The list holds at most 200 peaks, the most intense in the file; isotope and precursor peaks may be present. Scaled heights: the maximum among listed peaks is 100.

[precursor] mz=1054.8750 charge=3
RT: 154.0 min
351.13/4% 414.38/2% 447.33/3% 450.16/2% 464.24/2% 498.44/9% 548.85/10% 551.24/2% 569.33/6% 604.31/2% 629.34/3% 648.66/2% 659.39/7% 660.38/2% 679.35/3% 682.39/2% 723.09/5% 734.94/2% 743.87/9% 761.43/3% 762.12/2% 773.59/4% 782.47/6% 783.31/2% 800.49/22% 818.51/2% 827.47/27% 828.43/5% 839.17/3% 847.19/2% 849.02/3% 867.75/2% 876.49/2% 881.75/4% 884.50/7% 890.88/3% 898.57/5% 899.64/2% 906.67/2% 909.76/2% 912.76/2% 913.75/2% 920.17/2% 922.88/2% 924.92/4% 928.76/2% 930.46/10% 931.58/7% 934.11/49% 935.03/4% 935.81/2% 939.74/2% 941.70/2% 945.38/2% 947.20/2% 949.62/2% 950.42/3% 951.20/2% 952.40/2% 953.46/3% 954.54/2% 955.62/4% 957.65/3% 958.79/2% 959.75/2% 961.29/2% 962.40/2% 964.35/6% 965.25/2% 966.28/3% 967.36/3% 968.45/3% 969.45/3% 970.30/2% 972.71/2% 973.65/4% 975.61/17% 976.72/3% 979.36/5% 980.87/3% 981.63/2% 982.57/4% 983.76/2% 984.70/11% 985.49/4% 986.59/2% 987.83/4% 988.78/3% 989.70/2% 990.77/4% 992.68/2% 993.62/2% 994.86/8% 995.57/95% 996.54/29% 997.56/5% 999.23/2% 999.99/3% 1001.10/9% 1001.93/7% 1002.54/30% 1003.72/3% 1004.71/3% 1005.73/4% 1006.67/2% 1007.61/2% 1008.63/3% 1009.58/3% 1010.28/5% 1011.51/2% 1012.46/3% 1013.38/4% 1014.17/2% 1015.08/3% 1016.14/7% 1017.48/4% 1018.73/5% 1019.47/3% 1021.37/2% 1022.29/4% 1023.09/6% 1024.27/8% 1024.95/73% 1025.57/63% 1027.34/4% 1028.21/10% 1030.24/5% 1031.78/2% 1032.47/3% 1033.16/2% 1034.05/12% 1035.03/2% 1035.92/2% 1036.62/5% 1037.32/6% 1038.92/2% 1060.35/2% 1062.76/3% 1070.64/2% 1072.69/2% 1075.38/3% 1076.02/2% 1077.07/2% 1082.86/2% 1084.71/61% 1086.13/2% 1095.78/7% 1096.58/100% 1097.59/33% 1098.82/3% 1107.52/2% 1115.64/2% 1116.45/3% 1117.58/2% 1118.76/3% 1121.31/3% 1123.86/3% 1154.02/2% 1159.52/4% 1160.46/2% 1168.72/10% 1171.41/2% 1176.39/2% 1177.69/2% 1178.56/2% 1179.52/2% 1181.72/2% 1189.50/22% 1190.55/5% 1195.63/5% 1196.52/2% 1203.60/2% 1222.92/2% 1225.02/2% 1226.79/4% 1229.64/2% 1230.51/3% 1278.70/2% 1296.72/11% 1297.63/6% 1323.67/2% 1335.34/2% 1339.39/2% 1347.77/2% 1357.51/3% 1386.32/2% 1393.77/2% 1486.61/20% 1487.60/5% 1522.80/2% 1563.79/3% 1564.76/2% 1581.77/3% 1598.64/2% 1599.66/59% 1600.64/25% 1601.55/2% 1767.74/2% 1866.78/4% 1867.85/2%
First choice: [TMT6plex]-AESSPDEDEPAELPAVTVTPAPAPDAK[TMT6plex]
Confidence in the match: probable, 90%
Other candidates: nothing close
Modifications: a TMT 6/10/11-plex tag on the N-terminus and a TMT 6/10/11-plex tag on K27 | Theoretical neutral mass: 3161.6022 Da | Mass error: +0.3 ppm | Intensity explained: 59% | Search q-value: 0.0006 | Protein: Sodium/potassium/calcium exchanger 1 (Slc24a1, Q91WD8) | Location: 674-700 | Species: Mus musculus | Precursor neutral mass: 3161.603 Da
Peak annotations:
mz,ion
447.33,y2
498.44,y8 2+
548.85,y9 2+
604.31,b4
659.39,y4
660.38,y4 iso1
743.87,b12 2+
782.47,y14 2+
800.49,b13 2+
827.47,y6
828.43,y6 iso1
898.57,y7
899.64,y7 iso1
930.46,y17-NH3 2+ or y17-H2O 2+
934.11,b16 2+
975.61,b17-H2O 2+
984.70,b17 2+
995.57,y8
996.54,y8 iso1
1024.95,b18-H2O 2+
1034.05,b18 2+
1084.71,b19 2+
1096.58,y9
1097.59,y9 iso1
1168.72,b21 2+
1189.50,b9
1190.55,b9 iso1
1195.63,y10
1196.52,y10 iso1
1278.70,y11-H2O
1296.72,y11
1297.63,y11 iso1
1357.51,b11
1486.61,b12
1487.60,b12 iso1
1563.79,y14
1564.76,y14 iso1
1599.66,b13
1600.64,b13 iso1
1767.74,b15
1866.78,b16
1867.85,b16 iso1

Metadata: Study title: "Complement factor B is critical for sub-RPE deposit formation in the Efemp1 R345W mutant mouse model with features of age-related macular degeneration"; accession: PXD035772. The sample was obtained from Mus musculus. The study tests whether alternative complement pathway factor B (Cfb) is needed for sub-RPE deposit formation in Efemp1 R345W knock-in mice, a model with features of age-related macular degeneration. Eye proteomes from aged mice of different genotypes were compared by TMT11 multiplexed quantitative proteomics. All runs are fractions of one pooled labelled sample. The digest was prepared with trypsin. Instrument = Orbitrap Fusion Lumos; fragmentation = CID. Fragments were measured at unit resolution, so match them within 0.5 m/z.